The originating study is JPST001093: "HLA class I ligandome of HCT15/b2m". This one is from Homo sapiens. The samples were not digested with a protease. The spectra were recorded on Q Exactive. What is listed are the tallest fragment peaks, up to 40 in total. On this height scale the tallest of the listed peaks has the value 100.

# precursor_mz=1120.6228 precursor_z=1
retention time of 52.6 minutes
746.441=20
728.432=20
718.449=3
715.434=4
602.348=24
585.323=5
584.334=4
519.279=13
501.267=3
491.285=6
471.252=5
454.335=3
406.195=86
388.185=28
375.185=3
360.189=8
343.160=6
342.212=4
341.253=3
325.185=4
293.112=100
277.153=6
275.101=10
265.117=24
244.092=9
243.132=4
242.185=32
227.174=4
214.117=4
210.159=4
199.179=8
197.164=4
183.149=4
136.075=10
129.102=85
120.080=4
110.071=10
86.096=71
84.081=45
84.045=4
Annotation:
375.185 → y3 +NEI
602.348 → y5 +KV
715.434 → y6 +I
293.112 → b2 +EY
406.195 → b3 +L
519.279 → b4 +I
746.441 → b6 +KV
243.132 → y2-18
584.334 → y5-18
585.323 → y5-17
501.267 → b4-18
728.432 → b6-18
265.117 → a2
491.285 → a4
718.449 → a6
199.179 → int LI-28
214.117 → int VN
227.174 → int LI
242.185 → int IK
244.092 → int NE
277.153 → int YL
341.253 → int IKV
342.212 → int KVN
343.160 → int VNE
454.335 → int LIKV
471.252 → int KVNE
84.045 → imm E-18
84.081 → imm K-17
86.096 → imm L/I
136.075 → imm Y
Assignment: EYLIKVNEI
Reliability: about even
Competing matches: EYLLKVNEI (about even)